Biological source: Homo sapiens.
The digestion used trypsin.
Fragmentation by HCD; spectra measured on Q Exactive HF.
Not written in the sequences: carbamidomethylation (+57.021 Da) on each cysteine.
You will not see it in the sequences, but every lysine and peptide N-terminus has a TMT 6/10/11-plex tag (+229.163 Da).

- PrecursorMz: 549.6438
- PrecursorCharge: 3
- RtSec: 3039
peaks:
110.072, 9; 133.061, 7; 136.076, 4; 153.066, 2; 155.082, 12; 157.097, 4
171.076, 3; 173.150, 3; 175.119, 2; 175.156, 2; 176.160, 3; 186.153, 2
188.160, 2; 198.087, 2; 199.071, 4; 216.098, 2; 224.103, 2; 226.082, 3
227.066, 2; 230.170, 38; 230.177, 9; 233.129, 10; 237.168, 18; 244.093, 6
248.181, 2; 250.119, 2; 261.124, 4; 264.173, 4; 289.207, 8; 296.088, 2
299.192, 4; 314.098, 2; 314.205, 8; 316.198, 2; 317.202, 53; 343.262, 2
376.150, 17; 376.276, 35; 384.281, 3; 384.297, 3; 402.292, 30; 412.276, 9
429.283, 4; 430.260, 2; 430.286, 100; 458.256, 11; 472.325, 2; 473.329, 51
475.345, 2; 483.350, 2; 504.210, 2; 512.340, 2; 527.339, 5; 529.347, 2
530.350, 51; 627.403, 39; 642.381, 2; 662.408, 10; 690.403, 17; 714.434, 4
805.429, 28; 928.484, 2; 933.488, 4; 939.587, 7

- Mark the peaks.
  376.28 → y1
473.33 → y2
237.17 → y2^2+
530.35 → y3
627.40 → y4
314.21 → y4^2+
714.43 → y5
317.20 → b1
430.29 → b2
527.34 → b3
690.40 → b4
805.43 → b5
933.49 → b6
512.34 → y3-H2O
412.28 → b2-H2O
289.21 → a1
402.29 → a2
662.41 → a4
155.08 → internal PG
198.09 → internal QS-H2O
216.10 → internal QS
233.13 → internal PY-CO
244.09 → internal DQ
261.12 → internal PY
376.15 → internal PYD
504.21 → internal PYDQ
136.08 → imm(Y)
230.17 → cleaved tag

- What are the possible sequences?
  SIPYDQSPGPK
Assignment confidence: 99%
Also possible: none

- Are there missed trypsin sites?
  None were missed.

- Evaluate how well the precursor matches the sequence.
  The computed m/z is 549.6433; the error is therefore +0.9 ppm.